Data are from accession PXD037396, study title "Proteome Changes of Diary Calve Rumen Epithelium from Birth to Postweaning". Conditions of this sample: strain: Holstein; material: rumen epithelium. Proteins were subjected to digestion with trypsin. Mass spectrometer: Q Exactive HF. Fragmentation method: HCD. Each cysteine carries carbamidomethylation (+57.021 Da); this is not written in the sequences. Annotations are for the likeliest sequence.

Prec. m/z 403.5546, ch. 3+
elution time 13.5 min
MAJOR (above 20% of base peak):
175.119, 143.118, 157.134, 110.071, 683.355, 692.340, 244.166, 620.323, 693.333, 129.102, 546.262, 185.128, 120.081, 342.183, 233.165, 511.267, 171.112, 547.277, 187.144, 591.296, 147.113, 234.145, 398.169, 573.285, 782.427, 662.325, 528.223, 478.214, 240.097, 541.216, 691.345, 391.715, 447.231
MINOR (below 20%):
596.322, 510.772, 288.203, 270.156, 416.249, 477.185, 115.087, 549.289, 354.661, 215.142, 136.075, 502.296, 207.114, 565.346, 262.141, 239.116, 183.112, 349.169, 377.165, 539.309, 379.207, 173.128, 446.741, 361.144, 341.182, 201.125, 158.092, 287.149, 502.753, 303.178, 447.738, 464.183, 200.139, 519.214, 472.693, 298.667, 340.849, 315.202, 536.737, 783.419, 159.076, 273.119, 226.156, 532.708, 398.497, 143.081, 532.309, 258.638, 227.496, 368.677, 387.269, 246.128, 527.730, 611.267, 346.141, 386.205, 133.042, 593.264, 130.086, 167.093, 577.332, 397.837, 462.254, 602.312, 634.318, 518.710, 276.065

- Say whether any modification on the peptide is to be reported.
  No reportable modification.

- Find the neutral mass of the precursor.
  The m/z less the proton mass (1.00728), all multiplied by 3, is 1207.642 Da.

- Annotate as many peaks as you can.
  175.12 -> y1, 288.20 -> y2, 539.31 -> y5, 270.16 -> y5^2+, 596.32 -> y6, 298.67 -> y6^2+, 683.36 -> y7, 342.18 -> y7^2+, 782.43 -> y8, 391.72 -> y8^2+, 171.11 -> b2, 158.09 -> y1-NH3, 446.74 -> y9-H2O^2+, 447.23 -> y9-NH3^2+, 510.77 -> y10-H2O^2+, 511.27 -> y10-NH3^2+, 143.12 -> a2, 110.07 -> imm(H)

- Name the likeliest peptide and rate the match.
  * GLQQVSGHGGLR | secure

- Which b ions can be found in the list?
  b2.

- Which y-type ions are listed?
  y1, y2, y5, y6, y7 and y8.

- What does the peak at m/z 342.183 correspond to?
  m/z 342.183, ion y7^2+, the last 7 residues (SGHGGLR), charge 2+.